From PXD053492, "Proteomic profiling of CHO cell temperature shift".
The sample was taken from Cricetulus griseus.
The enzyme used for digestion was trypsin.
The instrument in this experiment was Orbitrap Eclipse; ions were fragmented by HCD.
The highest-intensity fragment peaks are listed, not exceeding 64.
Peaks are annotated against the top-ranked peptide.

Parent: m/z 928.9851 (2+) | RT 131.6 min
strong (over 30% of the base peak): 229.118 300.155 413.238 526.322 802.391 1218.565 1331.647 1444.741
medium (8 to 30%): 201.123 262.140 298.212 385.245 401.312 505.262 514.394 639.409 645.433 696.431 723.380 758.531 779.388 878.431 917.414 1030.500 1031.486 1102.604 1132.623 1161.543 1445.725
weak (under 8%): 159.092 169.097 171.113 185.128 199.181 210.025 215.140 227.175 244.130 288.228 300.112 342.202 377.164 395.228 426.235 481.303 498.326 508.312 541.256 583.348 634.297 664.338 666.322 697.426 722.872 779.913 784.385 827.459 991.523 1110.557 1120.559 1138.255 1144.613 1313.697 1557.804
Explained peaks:
| m/z | ion |
|---|---|
| 262.140 | y2 |
| 377.164 | y3 |
| 505.262 | y4 |
| 634.297 | y5 |
| 802.391 | y7 |
| 917.414 | y8 |
| 1030.500 | y9 |
| 1161.543 | y10 |
| 1218.565 | y11 |
| 1331.647 | y12 |
| 666.322 | y12 2+ |
| 1444.741 | y13 |
| 722.872 | y13 2+ |
| 1557.804 | y14 |
| 229.118 | b2 |
| 300.155 | b3 |
| 413.238 | b4 |
| 526.322 | b5 |
| 639.409 | b6 |
| 696.431 | b7 |
| 827.459 | b8 |
| 244.130 | y2-H2O |
| 784.385 | y7-H2O |
| 395.228 | b4-H2O |
| 508.312 | b5-H2O |
| 201.123 | a2 |
| 385.245 | a4 |
| 498.326 | a5 |
| 169.097 | int PA |
| 171.113 | int LG |
| 185.128 | int LA |
| 199.181 | int IL-CO |
| 227.175 | int IL |
| 298.212 | int LAI |
| 426.235 | int PAEK |
| 541.256 | int PAEKD |
| 723.380 | y13 2+ isotope |
Call: DLAILLGMLDPAEKDDK
Posterior probability: 99%
Could also be: n/a
Formula: C81H137N19O28S | Calculated monoisotopic mass: 1855.9601 Da | Precursor mass error: -2.4 ppm | Bond coverage: 13 of 16 | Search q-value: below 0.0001 | Order taken from the database: D1-L2, P11-A12, D16-K17